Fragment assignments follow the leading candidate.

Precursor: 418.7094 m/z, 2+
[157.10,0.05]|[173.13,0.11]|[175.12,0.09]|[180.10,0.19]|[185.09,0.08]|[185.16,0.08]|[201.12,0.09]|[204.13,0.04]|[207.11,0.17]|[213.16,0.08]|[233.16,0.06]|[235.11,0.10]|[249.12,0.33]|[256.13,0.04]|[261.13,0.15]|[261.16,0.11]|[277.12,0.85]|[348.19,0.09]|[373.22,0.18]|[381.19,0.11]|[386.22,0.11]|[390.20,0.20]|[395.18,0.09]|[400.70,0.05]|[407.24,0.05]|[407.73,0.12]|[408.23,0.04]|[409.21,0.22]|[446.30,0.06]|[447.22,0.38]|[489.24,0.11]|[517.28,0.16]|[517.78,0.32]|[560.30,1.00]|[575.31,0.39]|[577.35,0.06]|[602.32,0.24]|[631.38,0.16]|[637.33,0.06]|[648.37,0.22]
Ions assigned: y2 +KG at 204.13, y3 +G at 261.16, y6 +IGE at 560.30, b2 +FQ[Deamidated] at 277.12, b3 +I at 390.20, b4 +G at 447.22, b7++ +EGK at 381.19, a2 at 249.12
Interpretation: FQ[Deamidated]IGEGKG [0.98]
PTMs: deamidation on Q2 | Calculated monoisotopic mass: 835.4076 Da | Precursor mass error: -4.0 ppm | Explained intensity: 43% | Residues the ladder does not order: F1-Q2

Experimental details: Proteolysis was carried out with trypsin. Fragmentation was carried out by CID, with LTQ Orbitrap Velos as the instrument.